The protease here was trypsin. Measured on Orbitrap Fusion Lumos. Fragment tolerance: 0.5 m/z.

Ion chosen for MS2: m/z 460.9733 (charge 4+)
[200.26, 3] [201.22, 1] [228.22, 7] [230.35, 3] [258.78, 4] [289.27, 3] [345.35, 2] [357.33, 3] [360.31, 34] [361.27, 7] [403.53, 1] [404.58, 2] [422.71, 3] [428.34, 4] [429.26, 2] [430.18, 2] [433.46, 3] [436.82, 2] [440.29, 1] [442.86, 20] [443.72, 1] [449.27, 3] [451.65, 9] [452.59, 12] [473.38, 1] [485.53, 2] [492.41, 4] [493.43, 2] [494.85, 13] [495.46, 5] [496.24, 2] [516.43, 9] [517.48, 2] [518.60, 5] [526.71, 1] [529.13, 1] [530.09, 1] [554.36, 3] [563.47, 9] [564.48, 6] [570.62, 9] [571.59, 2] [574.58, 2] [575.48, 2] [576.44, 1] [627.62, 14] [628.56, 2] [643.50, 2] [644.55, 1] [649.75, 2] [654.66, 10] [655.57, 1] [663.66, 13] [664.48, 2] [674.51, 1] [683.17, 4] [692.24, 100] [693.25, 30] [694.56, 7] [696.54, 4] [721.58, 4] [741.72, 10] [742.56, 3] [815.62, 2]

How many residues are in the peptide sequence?
Length: 16 residues.

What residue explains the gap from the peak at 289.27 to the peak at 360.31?
The difference is 71.04, which corresponds to alanine (A), residue mass 71.04.

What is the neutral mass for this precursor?
Subtract 1.00728 from the m/z and multiply the result by 4: 1839.864 Da.

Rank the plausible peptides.
#1 HETADIHTFSWGVANR 0.90

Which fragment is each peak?
* 289.27 = y2
* 360.31 = y3
* 516.43 = y5
* 554.36 = b5
* 570.62 = b10(2+)
* 663.66 = b11(2+)
* 442.86 = b11(3+)
* 692.24 = b12(2+)
* 741.72 = b13(2+)
* 494.85 = b13(3+)
* 361.27 = y3 M+1
* 517.48 = y5 M+1

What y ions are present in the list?
y2, y3 and y5.